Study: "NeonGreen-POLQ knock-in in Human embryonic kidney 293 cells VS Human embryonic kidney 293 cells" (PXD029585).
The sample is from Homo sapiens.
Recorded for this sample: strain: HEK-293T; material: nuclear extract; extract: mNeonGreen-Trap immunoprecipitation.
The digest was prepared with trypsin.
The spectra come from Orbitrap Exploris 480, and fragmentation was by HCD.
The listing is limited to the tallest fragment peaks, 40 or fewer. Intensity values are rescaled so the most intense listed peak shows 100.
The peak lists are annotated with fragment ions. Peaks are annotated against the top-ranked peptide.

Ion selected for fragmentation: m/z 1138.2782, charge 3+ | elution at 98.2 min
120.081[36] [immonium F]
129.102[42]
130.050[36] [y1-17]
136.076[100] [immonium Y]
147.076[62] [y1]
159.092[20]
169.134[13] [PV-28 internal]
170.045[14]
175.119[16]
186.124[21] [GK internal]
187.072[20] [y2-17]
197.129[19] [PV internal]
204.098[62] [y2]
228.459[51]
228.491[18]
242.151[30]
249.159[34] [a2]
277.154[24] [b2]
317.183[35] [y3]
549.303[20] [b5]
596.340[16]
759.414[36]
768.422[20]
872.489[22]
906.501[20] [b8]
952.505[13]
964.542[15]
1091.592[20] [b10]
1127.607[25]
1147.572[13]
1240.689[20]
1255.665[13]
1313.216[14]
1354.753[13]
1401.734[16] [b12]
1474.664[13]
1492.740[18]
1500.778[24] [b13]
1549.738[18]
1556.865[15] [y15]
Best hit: LYGKSPLFGQYFVLENPGTIKVGDPVYLLGQ (90%)
Elemental formula: C163H246N36O44
Calculated monoisotopic mass: 3411.8119 Da
Error: +0.3 ppm
Intensity explained: 56%
From protein: Mitochondrial amidoxime-reducing component 1 (MTARC1, Q5VT66)
Position in protein: 307-337
Organism: Homo sapiens
Neutral mass: 3411.813 Da
Residues whose order the peaks leave open: L1-Y2, G3-S5, P6-F8, G9-Q10, Y11-F12, L14-N16, P17-L28